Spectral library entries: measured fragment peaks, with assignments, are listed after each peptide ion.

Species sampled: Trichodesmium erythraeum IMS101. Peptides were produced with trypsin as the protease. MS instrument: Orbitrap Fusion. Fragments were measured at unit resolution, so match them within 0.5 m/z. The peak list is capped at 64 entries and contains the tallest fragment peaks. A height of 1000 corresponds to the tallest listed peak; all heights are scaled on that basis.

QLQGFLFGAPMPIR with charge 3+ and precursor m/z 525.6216
'136.1': 104
'153.0': 73
'169.1': 67
'171.1': 70
'175.2': 102 y1
'183.1': 109
'197.1': 79
'201.1': 130
'229.2': 64
'233.1': 82
'242.1': 56 b2
'288.1': 75 y2
'297.2': 70
'317.1': 54
'318.2': 114
'333.1': 76
'335.2': 85
'339.1': 90
'344.2': 57
'352.2': 54 b3-H2O
'352.9': 95
'353.2': 66 b3-NH3
'355.8': 78
'368.2': 163 y3-NH3
'384.1': 55
'385.2': 343 y3
'386.2': 69 y3 M+1
'401.3': 56
'407.1': 62
'410.1': 63 b4-NH3
'411.1': 101
'430.2': 88
'443.1': 194
'446.2': 87 b8++
'462.6': 146
'463.1': 95
'493.2': 57
'499.2': 54 y4-NH3
'506.3': 85
'516.3': 219 y4
'556.3': 108 b5-H2O
'557.2': 135 b5-NH3
'574.3': 176 b5
'596.2': 64
'602.3': 62
'604.3': 61
'612.6': 56
'613.3': 1000 y5
'614.3': 312 y5 M+1
'617.3': 64
'618.2': 55
'642.3': 78
'648.2': 55
'652.3': 67
'669.4': 57 b6-H2O
'670.3': 84 b6-NH3
'684.5': 58 y6
'687.3': 107 b6
'688.5': 69
'690.8': 65
'741.4': 195 y7
'742.2': 125
'742.6': 63
'888.4': 84 y8
Assignment confidence: 99%

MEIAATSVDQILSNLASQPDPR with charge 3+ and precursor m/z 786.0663
'169.1': 63
'175.1': 106 y1
'197.1': 77
'233.1': 120 a2
'261.1': 262 b2
'272.2': 1000 y2
'273.2': 163
'326.2': 280
'327.1': 62
'341.1': 76
'374.2': 95 b3
'375.2': 58
'397.2': 96
'403.2': 62
'425.2': 372
'426.2': 124
'427.2': 52
'428.2': 56
'439.3': 57
'442.3': 58 y8++
'470.2': 73
'478.3': 62
'484.3': 133 y4
'488.2': 56 a5
'490.8': 90
'491.2': 67
'506.2': 57
'510.3': 69
'538.3': 135
'539.3': 69
'574.2': 55
'598.4': 66
'599.3': 67
'601.3': 78
'616.3': 81
'617.3': 55
'686.3': 56 b7-H2O
'699.3': 191 y6
'700.4': 52 y6 M+1
'729.4': 73
'759.4': 75
'759.9': 96
'760.4': 67
'770.3': 272 y7
'771.4': 97 y7 M+1
'800.4': 115
'866.4': 56 y8-NH3
'883.4': 84 y8
'980.5': 886 y9-NH3
'981.5': 579 y9-NH3 M+1
'982.5': 287
'983.5': 64
'997.4': 56 y9
'1028.4': 69 b10-H2O
'1084.5': 123 y10
'1085.5': 105 y10 M+1
'1093.6': 177
'1094.6': 141
'1192.6': 84
'1193.5': 55
'1197.6': 82 y11
'1321.6': 76
'1322.7': 73
'1517.8': 57
Assignment confidence: 99%

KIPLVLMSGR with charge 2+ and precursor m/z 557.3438
'129.0': 436
'130.2': 72
'136.1': 41
'143.1': 82
'157.1': 91 y1-H2O
'175.1': 99 y1
'183.1': 157
'185.1': 143
'186.1': 39
'197.2': 67
'200.1': 36
'211.1': 159
'214.2': 43
'242.1': 359 b2
'243.2': 68
'260.1': 36
'270.1': 51
'300.1': 50
'310.2': 142
'327.2': 97
'358.1': 37
'379.2': 51
'399.2': 40
'418.2': 41
'423.2': 47
'436.7': 102 y8++
'437.2': 80
'441.2': 45
'450.2': 108 y4
'451.2': 70
'490.8': 49
'506.3': 37
'507.2': 43
'535.7': 40
'545.3': 177 y5-H2O
'546.3': 128
'549.2': 41
'563.3': 282 y5
'564.2': 92 y5 M+1
'565.2': 47
'576.2': 39
'578.3': 39
'579.1': 36
'584.3': 38
'619.2': 125
'660.3': 47
'662.3': 348 y6
'663.3': 133 y6 M+1
'732.3': 136
'757.4': 541
'758.4': 323
'759.4': 103
'760.3': 43
'775.4': 168 y7
'776.4': 56 y7 M+1
'845.4': 67
'872.4': 1000 y8
'872.9': 42
'873.4': 417
'873.9': 44
'874.4': 129
'927.5': 88
'928.4': 46
'929.4': 49
Assignment confidence: 99%